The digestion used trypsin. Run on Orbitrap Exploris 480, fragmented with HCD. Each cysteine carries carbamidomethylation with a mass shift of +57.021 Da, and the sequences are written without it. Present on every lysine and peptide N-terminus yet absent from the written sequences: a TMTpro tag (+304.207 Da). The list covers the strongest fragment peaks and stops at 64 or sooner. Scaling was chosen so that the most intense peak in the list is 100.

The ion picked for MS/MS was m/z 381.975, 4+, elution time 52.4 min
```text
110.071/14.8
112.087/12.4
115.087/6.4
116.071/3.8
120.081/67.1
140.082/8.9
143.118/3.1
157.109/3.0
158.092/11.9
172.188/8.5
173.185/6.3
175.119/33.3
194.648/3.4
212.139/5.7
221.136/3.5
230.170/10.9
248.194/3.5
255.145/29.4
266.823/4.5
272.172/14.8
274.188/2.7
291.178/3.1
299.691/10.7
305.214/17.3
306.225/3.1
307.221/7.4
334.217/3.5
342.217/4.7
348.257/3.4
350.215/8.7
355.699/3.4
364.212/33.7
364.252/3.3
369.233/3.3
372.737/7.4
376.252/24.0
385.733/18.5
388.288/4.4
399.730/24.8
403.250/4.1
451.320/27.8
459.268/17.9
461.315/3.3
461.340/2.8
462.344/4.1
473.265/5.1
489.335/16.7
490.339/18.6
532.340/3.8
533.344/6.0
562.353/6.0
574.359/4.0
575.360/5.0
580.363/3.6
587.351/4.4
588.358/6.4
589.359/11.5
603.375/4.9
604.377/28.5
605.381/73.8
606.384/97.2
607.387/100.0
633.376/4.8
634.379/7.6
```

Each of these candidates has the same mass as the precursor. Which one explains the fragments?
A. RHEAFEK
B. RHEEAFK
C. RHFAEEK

The answer is A. Match counts for b and y ions: 8 for A, 5 for B and 5 for C.

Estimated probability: 99%
Assigned peaks: 451.320 y1; 580.363 y2; 461.315 b1; 299.691 b2++; 364.212 b3++; 399.730 b4++; 266.823 b4+++; 473.265 b5++; 562.353 y2-H2O; 291.178 b2-NH3++; 355.699 b3-NH3++; 110.071 Imm-H; 112.087 Imm-R-NH3; 120.081 Imm-F; 305.214 cleaved tag